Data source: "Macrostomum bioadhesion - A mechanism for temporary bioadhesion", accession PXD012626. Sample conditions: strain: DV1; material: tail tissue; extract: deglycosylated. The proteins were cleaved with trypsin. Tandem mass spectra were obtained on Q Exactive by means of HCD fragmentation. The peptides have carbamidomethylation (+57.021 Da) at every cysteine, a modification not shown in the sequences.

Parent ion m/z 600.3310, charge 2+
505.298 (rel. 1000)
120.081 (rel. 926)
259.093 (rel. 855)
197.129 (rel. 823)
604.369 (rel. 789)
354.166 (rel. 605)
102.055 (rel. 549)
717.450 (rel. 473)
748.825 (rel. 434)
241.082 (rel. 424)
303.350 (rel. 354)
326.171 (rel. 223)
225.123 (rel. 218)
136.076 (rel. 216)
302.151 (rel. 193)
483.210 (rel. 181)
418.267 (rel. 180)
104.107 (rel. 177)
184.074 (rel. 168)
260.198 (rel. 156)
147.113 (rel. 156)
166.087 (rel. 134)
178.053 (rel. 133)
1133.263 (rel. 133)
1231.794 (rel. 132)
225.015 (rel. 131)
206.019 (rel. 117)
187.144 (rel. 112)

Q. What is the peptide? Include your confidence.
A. (-17.03)-QLEELVSGTLK (prob. 99%)

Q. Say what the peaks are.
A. 102.06 is immonium E | 147.11 is y1 | 197.13 is a2 | 225.12 is b2 | 241.08 is EE-H2O internal | 259.09 is EE internal | 260.20 is y2 | 326.17 is a3 | 354.17 is b3 | 418.27 is y4 | 483.21 is b4 | 505.30 is y5 | 604.37 is y6 | 717.45 is y7

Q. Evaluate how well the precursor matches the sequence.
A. Calculation gives m/z 600.3295, hence an error of +2.4 ppm.

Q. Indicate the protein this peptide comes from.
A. Arginine kinase (A0A1I8ILA6), residues 176 to 186 (other genes whose proteins hold it: 6).

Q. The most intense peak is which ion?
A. Peak m/z 505.298 -> y5: the last 5 residues (SGTLK), charge 1+.